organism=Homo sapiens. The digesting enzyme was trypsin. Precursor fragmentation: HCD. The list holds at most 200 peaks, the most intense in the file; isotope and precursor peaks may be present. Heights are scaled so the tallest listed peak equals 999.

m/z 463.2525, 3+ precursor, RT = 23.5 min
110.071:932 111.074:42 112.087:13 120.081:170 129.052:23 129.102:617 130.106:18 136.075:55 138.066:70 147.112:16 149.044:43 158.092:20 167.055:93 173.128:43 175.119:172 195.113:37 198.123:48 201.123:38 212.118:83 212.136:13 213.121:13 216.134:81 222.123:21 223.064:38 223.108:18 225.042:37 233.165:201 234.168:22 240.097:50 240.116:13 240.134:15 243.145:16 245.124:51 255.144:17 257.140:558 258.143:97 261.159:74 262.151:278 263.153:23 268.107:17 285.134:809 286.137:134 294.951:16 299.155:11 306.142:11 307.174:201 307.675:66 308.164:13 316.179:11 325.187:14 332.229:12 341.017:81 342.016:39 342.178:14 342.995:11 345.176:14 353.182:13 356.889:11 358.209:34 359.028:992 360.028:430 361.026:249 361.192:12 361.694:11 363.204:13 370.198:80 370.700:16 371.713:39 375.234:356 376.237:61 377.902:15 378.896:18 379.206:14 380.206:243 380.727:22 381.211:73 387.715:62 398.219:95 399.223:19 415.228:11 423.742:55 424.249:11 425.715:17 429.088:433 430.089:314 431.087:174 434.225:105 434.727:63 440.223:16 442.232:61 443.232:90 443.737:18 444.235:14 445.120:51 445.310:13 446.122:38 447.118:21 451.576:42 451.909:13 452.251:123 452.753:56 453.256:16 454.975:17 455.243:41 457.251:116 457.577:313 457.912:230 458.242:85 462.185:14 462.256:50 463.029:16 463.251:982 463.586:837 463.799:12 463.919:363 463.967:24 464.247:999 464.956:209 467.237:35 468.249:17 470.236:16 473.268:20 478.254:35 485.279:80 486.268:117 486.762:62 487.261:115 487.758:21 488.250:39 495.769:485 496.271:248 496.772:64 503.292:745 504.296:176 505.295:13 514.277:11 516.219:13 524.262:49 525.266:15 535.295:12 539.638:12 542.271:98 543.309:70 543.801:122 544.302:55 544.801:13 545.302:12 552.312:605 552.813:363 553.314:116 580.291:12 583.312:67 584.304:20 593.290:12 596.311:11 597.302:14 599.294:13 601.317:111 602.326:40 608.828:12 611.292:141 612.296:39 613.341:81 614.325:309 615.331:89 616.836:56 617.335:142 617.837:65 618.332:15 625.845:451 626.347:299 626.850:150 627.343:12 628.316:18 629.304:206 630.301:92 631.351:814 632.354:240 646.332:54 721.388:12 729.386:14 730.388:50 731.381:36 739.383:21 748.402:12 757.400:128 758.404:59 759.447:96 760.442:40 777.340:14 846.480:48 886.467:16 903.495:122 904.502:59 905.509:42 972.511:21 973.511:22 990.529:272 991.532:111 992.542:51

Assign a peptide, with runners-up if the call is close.
HFLSGSKQQLSR
Certainty: secure, 99%

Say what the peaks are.
110.071 imm H; 111.074 imm H iso1; 112.087 imm R-NH3; 120.081 imm F; 158.092 y1-NH3; 173.128 internal LS-CO; 175.119 y1; 198.123 internal SK-H2O; 201.123 internal LS; 216.134 internal SK; 233.165 internal FL-CO; 234.168 internal FL-CO iso1; 240.134 internal LSG-H2O; 243.145 y4-H2O²⁺; 245.124 y2-NH3; 257.140 a2; 258.143 internal LSG; 261.159 internal FL; 262.151 y2; 263.153 y2 iso1; 285.134 b2; 286.137 b2 iso1; 307.174 y5-H2O²⁺; 307.675 y5-H2O²⁺ iso1; 316.179 y5²⁺; 345.176 internal LSGS; 358.209 y3-NH3; 370.198 b7-H2O²⁺; 370.700 b7-H2O²⁺ iso1; 371.713 y6-NH3²⁺; 375.234 y3; 376.237 y3 iso1; 379.206 b7²⁺; 380.206 b3-H2O; 381.211 b3-H2O iso1; 398.219 b3; 399.223 b3 iso1; 415.228 y7-NH3²⁺; 423.742 y7²⁺; 434.225 b8-H2O²⁺; 434.727 b8-H2O²⁺ iso1; 443.232 b8²⁺; 443.737 b8²⁺ iso1; 444.235 b8²⁺ iso2; 452.251 y8²⁺; 452.753 y8²⁺ iso1; 453.256 y8²⁺ iso2; 457.251 precursor-H2O³⁺; 457.577 precursor-NH3³⁺; 457.912 precursor-NH3³⁺ iso1; 458.242 precursor-NH3³⁺ iso2; 463.251 precursor³⁺; 463.586 precursor³⁺ iso1; 463.919 precursor³⁺ iso2; 467.237 b4-H2O; 485.279 y4-H2O; 486.268 y4-NH3; 486.762 y9-H2O²⁺; 487.261 y9-NH3²⁺; 495.769 y9²⁺; 496.271 y9²⁺ iso1; 496.772 y9²⁺ iso2; 503.292 y4; 504.296 y4 iso1; 505.295 y4 iso2; 514.277 a5; 524.262 b5-H2O; 525.266 b5-H2O iso1; 542.271 b5; 543.309 y10-H2O²⁺; 543.801 y10-NH3²⁺; 544.302 y10-NH3²⁺ iso1; 544.801 y10-NH3²⁺ iso2; 545.302 y10-NH3²⁺ iso3; 552.312 y10²⁺; 552.813 y10²⁺ iso1; 553.314 y10²⁺ iso2; 611.292 b6-H2O; 612.296 b6-H2O iso1; 613.341 y5-H2O; 614.325 y5-NH3; 615.331 y5-NH3 iso1; 616.836 y11-H2O²⁺; 617.335 y11-NH3²⁺; 617.837 y11-NH3²⁺ iso1; 625.845 y11²⁺; 626.347 y11²⁺ iso1; 626.850 y11²⁺ iso2; 629.304 b6; 630.301 b6 iso1; 631.351 y5; 632.354 y5 iso1; 739.383 b7-H2O; 757.400 b7; 758.404 b7 iso1; 759.447 y6; 846.480 y7; 886.467 y8-NH3; 903.495 y8; 904.502 y8 iso1; 905.509 y8 iso2; 972.511 y9-H2O; 973.511 y9-NH3; 990.529 y9; 991.532 y9 iso1; 992.542 y9 iso2

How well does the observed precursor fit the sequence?
Calculated m/z: 463.2529; error: -0.8 ppm.

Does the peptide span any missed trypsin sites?
1; cleavage was missed after K7.

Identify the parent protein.
DNA polymerase subunit gamma-2 (POLG2, Q9UHN1), residues 77 to 88.

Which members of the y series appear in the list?
y1, y2, y3, y4, y5, y6, y7, y8, y9, y10 and y11.